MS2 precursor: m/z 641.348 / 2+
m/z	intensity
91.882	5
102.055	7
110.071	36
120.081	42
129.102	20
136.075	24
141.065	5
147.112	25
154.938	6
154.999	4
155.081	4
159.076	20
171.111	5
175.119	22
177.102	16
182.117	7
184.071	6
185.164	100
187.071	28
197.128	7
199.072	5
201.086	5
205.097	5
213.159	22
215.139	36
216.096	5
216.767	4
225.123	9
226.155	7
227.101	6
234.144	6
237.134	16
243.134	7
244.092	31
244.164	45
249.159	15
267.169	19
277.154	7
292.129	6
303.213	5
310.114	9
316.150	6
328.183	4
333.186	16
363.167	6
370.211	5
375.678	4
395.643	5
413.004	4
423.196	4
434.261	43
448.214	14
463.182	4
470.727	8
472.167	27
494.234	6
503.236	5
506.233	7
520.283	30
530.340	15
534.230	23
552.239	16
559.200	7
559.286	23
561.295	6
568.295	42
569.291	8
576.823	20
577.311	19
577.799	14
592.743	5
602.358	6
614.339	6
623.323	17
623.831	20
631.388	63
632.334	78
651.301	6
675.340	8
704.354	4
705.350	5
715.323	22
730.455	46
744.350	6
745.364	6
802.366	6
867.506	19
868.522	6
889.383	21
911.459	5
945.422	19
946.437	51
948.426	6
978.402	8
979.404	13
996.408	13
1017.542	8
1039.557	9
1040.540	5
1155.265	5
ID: ELGDHVTNLRK
Estimated probability: 99%
Chemical formula: C54H92N18O18 | Calculated mass: 1280.6837 Da | Explained intensity: 38% | Bond coverage: 8 of 10 | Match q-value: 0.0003 | Protein: Ferritin heavy chain (FTH1, P02794) | Order not fixed by the main ion series: G3-D4, N8-L9
What each peak is:
632.33 → parent-H2O(2+)
631.39 → y5
730.46 → y6
434.26 → y7(2+)
568.30 → b10(2+)
215.14 → a2
110.07 → immonium H
520.28 → y9(2+)
147.11 → y1
559.29 → b10-H2O(2+)
534.23 → b5-H2O
576.82 → y10(2+)
129.10 → y1-H2O
867.51 → y7
552.24 → b5
530.34 → y4
310.11 → internal GDH
1039.56 → y9
225.12 → b2-H2O
102.06 → a1
243.13 → b2
651.30 → b6
303.21 → y2
423.20 → internal LGDH

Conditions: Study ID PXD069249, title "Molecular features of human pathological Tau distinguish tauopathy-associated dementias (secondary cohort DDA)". The sample derives from Homo sapiens. Digested with trypsin. Fragmentation: HCD; instrument: Q Exactive HF.